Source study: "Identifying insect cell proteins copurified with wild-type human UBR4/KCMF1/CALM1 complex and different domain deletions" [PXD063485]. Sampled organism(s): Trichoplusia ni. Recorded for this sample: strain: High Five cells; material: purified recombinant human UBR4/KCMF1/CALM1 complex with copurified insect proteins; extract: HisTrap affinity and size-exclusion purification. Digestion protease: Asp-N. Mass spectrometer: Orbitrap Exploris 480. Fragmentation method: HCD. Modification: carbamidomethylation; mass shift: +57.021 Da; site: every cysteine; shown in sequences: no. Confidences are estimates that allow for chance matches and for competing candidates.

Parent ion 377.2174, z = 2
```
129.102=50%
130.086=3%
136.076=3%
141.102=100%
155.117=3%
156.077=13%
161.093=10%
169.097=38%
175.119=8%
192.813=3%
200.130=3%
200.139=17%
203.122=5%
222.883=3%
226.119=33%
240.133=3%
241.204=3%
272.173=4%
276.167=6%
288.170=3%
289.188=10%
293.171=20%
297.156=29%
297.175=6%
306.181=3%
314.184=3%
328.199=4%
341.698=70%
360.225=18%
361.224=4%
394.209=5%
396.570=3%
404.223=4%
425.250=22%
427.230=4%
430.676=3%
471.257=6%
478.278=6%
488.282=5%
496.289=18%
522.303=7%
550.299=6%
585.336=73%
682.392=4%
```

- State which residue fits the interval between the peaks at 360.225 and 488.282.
  The spacing comes out at 128.057. That corresponds to glutamine (Q), residue mass 128.059.

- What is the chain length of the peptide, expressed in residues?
  A total of 8 residues.

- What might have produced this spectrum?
  APPQAKAA (prob. 99%)

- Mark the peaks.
  141.102: a2; 161.093: y2; 169.097: b2; 200.139: internal AK; 226.119: internal PQ; 288.170: b6-H2O++; 289.188: y3; 293.171: y6++; 297.156: internal PQA; 297.175: b6++; 328.199: internal QAK; 341.698: y7++; 360.225: y4; 394.209: b4; 425.250: internal PQAK; 471.257: y5-NH3; 488.282: y5; 496.289: internal PQAKA; 522.303: internal PPQAK; 585.336: y6; 682.392: y7